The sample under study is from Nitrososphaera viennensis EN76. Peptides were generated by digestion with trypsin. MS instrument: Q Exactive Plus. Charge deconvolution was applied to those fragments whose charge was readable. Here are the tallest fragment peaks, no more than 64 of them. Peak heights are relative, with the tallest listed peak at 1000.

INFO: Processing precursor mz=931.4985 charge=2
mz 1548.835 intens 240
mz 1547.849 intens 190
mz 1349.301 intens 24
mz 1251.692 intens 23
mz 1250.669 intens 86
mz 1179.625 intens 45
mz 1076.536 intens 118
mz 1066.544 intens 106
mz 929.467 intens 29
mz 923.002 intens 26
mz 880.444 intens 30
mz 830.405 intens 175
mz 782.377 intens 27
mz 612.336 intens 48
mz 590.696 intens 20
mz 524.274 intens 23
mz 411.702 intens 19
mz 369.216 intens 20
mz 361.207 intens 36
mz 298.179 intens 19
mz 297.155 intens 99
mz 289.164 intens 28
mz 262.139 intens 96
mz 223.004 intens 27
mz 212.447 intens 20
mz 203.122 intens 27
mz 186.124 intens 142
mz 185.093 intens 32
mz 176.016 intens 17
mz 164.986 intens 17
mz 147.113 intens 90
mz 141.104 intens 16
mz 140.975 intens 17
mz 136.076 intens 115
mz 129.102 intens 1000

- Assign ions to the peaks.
  147.113 -> y_1, 262.139 -> y_2, 361.207 -> y_3, 524.274 -> y_4, 880.444 -> y_7, 1066.544 -> y_9, 1179.625 -> y_10, 1250.669 -> y_11, 1547.849 -> y_14, 612.336 -> b_6, 129.102 -> y_1-H2O, 297.155 -> b_3-H2O, 923.002 -> prec-NH3^2, 298.179 -> internal PSI, 369.216 -> internal PSIA, 136.076 -> Imm-Y

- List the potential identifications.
  EGKPSIALSVVEQYVDK
Estimated confidence: 0.99